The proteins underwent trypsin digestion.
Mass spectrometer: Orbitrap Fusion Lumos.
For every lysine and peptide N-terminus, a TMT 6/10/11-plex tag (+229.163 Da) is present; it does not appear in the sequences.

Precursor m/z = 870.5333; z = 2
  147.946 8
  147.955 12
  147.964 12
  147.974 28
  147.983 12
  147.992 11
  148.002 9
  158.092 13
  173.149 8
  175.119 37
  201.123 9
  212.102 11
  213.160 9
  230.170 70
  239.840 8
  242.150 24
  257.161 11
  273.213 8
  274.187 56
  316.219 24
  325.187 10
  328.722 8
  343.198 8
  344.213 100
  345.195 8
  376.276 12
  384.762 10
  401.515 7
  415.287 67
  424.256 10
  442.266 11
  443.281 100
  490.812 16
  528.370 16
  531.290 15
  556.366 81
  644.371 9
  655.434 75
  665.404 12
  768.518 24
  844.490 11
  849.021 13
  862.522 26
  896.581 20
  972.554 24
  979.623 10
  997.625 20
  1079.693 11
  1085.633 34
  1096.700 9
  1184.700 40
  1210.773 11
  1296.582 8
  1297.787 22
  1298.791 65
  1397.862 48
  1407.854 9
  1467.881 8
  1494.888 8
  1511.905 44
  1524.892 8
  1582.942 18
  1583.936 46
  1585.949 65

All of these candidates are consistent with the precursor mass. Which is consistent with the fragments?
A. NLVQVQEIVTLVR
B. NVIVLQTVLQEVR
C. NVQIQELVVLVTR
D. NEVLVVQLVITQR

Candidate B. Per candidate, the matched b and y ions number 5 for A, 17 for B, 4 for C and 2 for D.

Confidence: very high, 99%
Assigned peaks: 158.092 y1-NH3, 175.119 y1, 201.123 TV internal, 213.160 VI internal, 230.170 intact tag, 242.150 LQ internal, 257.161 y2-NH3, 274.187 y2, 316.219 a1, 325.187 LQT-H2O internal, 343.198 LQT internal, 344.213 b1, 415.287 a2, 442.266 VLQT internal, 443.281 b2, 528.370 a3, 531.290 y4, 556.366 b3, 644.371 y5, 655.434 b4, 768.518 b5, 844.490 y7, 896.581 b6, 972.554 y8, 979.623 b7-H2O, 997.625 b7, 1085.633 y9, 1096.700 b8, 1184.700 y10, 1297.787 y11